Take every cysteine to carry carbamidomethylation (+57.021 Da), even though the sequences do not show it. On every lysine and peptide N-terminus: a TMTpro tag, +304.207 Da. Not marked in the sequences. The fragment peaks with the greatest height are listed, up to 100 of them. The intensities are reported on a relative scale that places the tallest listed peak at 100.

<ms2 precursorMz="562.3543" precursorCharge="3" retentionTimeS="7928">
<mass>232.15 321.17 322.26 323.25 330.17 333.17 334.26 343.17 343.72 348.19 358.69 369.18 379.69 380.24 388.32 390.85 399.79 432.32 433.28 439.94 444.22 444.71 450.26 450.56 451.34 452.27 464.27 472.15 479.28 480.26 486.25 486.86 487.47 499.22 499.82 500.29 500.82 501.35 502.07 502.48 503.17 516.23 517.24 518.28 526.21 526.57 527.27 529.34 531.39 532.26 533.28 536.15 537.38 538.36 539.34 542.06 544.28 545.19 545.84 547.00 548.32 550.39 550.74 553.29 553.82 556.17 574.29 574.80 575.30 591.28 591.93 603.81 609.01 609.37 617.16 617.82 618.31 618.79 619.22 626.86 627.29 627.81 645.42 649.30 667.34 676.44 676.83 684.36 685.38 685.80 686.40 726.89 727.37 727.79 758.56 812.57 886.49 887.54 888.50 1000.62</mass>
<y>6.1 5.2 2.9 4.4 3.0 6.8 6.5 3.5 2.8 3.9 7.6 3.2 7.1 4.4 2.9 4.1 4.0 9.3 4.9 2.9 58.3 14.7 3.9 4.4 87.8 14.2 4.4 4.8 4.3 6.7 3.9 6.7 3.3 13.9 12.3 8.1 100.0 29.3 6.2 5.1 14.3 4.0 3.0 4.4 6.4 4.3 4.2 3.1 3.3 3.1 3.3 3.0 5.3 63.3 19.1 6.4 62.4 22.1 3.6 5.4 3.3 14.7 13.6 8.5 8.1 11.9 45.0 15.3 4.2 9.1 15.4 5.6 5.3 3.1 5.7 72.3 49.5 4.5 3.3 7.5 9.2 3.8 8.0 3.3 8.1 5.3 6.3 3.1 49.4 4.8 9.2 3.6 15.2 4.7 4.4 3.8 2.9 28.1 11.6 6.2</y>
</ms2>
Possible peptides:
  QVLLEIFSK, 0.99
Modifications: only the fixed ones | Formula: C67[13C]14H135N13[15N]4O20 | Mass error: -0.6 ppm | Matched intensity: 48% | Backbone bonds with an ion: 6 of 8 | Protein match: DNA-directed RNA polymerase III subunit RPC5 (POLR3E, Q9NVU0) | Species: Homo sapiens | Neutral mass: 1684.041 Da
Peak assignments: b5 2+ at 444.22, y1 at 451.34, y1 iso1 at 452.27, b6 2+ at 500.82, y2 at 538.36, y2 iso1 at 539.34, b7 2+ at 574.29, b8 2+ at 617.82, y8 2+ or b3-H2O at 627.29, b3 at 645.42, y3-H2O at 667.34, y3 at 685.38, b4 at 758.56, b5 at 887.54, b5 iso1 at 888.50, b6 at 1000.62

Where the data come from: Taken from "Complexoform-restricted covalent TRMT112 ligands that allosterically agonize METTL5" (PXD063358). In terms of species, the sample is from Homo sapiens. Ramos cells treated with competitors (50 µM, 3 h) then alkyne probes (10 µM, 1 h); lysate click-conjugated to biotin-azide, streptavidin-enriched, on-bead trypsin digest, TMT labelled, fractionated; C18 nanoLC, Orbitrap MS3-based TMT quantification. Conditions of this sample: strain: Ramos; material: cells; extract: streptavidin enrichment of probe-labelled proteins (protein-directed ABPP); method: TMT multiplex, MS3, Orbitrap; multiplexed conditions: DMSO or competitors FWG-1A, FWG-1B, FWG-2A, FWG-2B (50 µM, 3 h) followed by alkyne probes FWG-3A, FWG-3B, FWG-4A, FWG-4B (10 µM, 1 h); fraction: 01. The peptides come from proteins digested with trypsin. Frag. method: CID. Fragment m/z values are accurate only to about 0.5.